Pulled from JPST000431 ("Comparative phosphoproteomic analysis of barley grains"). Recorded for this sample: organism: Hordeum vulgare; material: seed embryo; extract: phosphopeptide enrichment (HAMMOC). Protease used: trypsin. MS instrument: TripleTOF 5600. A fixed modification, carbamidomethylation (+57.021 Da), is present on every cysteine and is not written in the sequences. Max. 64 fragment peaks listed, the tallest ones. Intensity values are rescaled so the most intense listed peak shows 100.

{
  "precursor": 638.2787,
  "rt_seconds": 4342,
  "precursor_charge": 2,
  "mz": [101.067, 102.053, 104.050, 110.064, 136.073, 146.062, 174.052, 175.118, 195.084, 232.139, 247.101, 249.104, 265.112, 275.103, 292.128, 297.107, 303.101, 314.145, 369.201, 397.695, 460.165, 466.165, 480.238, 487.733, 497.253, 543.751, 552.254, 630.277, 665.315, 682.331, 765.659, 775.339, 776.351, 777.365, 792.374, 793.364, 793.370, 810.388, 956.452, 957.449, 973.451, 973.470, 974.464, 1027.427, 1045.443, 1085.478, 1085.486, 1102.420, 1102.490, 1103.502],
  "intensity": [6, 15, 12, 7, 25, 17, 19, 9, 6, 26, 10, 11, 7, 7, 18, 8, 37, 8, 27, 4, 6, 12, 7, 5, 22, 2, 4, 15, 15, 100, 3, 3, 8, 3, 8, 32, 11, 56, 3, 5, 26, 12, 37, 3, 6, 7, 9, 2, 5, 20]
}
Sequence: (+42.01)-MEYQGQQHGR - 0.99
Modified residues: acetylation on the N-terminus; Error: -2.6 ppm; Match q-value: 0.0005; Stretches of unproven order: G5-Q6
Annotated peaks: immonium E 102.053, immonium M 104.050, immonium Y 136.073, a1+ 146.062, y1+ 175.118, int HG 195.084, y2+ 232.139, a2+ 275.103, int YQ 292.128, b2+ 303.101, int QGQ 314.145, y3+ 369.201, b3+ 466.165, y4-NH3+ 480.238, y4+ 497.253, y6-NH3+ 665.315, y6+ 682.331, y7-NH3+ 793.370, y7+ 810.388, y8+ 973.451, y9-NH3+ 1085.478, y9+ 1102.490